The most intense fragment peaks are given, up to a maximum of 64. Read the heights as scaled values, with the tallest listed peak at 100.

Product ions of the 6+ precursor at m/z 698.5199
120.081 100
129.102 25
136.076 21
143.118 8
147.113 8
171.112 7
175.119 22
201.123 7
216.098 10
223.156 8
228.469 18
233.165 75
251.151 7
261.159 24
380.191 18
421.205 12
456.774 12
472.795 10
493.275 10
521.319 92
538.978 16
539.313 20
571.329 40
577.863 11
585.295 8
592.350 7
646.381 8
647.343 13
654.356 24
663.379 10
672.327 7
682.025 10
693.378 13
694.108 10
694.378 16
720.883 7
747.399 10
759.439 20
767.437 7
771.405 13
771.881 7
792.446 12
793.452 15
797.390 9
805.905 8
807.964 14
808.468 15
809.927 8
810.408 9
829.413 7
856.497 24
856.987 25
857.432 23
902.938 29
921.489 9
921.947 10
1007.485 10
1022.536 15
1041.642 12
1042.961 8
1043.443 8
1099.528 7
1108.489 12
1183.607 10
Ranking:
1. FIMGDSSVQDQWKELSHEDLEPPPEHIPPPPRPPKR, probability 0.90
Formula: C188H285N51O56S | Precursor mass error: +0.4 ppm | Bond coverage: 8 of 35 | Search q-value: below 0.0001 | From protein: Tyrosine-protein phosphatase non-receptor type 1 (PTPN1, P18031) | Species: Homo sapiens | Precursor neutral mass: 4185.076 Da
What each peak is: imm. F 120.081, y9++ 521.319, a2 233.165, y15+++ 571.329, b2 261.159, y15++ 856.497, y1 175.119, y13++ 759.439, y14+++ isotope 539.313, EHI internal 380.191, y14+++ 538.978, y14++ isotope 808.468, y14++ 807.964, b19-NH3++ 1108.489, EPPP internal 421.205, y9 1041.642, y10++ 577.863, y8++ 472.795, HI-CO internal 223.156, HI internal 251.151, LS internal 201.123

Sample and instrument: Sample from Homo sapiens. Sample conditions: strain: HEK-293T; material: nuclear extract; extract: mNeonGreen-Trap immunoprecipitation. Proteins were proteolysed with trypsin. Spectra were acquired by HCD fragmentation; the instrument was Orbitrap Exploris 480.